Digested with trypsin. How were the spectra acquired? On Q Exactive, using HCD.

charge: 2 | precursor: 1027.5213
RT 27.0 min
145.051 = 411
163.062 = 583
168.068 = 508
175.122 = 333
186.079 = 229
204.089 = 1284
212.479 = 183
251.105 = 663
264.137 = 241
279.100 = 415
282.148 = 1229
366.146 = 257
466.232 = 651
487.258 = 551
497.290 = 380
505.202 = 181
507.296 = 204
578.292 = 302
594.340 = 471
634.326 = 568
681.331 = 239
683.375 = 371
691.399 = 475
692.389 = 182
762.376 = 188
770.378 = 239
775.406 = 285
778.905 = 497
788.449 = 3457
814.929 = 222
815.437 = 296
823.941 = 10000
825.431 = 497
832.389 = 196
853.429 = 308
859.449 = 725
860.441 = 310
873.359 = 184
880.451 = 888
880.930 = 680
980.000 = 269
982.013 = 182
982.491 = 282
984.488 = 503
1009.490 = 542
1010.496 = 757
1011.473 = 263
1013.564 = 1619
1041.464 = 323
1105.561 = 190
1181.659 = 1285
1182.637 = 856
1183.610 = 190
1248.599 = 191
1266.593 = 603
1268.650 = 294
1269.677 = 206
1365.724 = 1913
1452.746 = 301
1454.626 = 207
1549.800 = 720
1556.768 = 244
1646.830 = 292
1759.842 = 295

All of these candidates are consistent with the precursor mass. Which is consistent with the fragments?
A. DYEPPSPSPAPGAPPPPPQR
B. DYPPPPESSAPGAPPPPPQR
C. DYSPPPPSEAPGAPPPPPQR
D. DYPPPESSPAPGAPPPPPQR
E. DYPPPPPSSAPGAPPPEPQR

Answer: A

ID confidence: very high, 99%
Fragment matches:
| m/z | ion |
|---|---|
| 175.122 | y1+ |
| 497.290 | y4+ |
| 594.340 | y5+ |
| 691.399 | y6+ |
| 788.449 | y7+ |
| 1013.564 | y10+ |
| 1181.659 | y12+ |
| 1268.650 | y13+ |
| 1365.724 | y14+ |
| 683.375 | y14++ |
| 1452.746 | y15+ |
| 1549.800 | y16+ |
| 775.406 | y16++ |
| 823.941 | y17++ |
| 279.100 | b2+ |
| 505.202 | b4+ |
| 873.359 | b8+ |
| 1041.464 | b10+ |
| 1266.593 | b13+ |
| 814.929 | y17-H2O++ |
| 815.437 | y17-NH3++ |
| 251.105 | a2+ |
| 264.137 | int PPS-H2O |
| 282.148 | int PPS |
| 466.232 | int PPSPS |